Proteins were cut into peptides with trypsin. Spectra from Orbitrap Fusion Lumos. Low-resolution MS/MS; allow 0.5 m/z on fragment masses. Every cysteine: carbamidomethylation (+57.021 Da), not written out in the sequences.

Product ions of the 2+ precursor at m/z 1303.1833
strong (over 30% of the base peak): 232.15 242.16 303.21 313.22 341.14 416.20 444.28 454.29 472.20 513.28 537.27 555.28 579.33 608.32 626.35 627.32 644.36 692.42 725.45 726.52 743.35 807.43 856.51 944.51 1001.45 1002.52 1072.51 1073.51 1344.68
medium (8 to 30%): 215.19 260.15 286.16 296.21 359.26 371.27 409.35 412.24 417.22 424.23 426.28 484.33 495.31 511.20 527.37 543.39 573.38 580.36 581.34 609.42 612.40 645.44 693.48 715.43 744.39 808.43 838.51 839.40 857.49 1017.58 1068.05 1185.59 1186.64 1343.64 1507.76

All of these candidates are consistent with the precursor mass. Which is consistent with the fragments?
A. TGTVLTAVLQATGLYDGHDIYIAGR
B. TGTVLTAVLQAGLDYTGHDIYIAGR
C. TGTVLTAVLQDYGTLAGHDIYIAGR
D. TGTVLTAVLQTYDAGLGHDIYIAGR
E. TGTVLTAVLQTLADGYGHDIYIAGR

C. How many b and y ions match? 17 for A, 16 for B, 19 for C, 16 for D and 16 for E.

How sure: very high
What each peak is: 215.19 y2-17, 232.15 y2 or a3, 242.16 b3-18, 260.15 b3, 286.16 y3-17, 303.21 y3, 341.14 b4-18, 359.26 b4, 416.20 y4, 444.28 a5, 454.29 b5-18, 472.20 b5, 555.28 b6-18, 573.38 b6, 579.33 y5, 580.36 y5 M+1, 626.35 b7-18, 627.32 b7-18 M+1, 644.36 b7, 645.44 b7 M+1, 692.42 y6, 693.48 y6 M+1, 715.43 a8, 725.45 b8-18, 726.52 b8-18 M+1, 743.35 b8, 744.39 b8 M+1, 807.43 y7, 808.43 y7 M+1, 838.51 b9-18, 839.40 b9-18 M+1, 856.51 b9, 857.49 b9 M+1, 944.51 y8, 1001.45 y9, 1002.52 y9 M+1, 1068.05 y20^2, 1072.51 y10, 1073.51 y10 M+1, 1185.59 y11, 1343.64 y13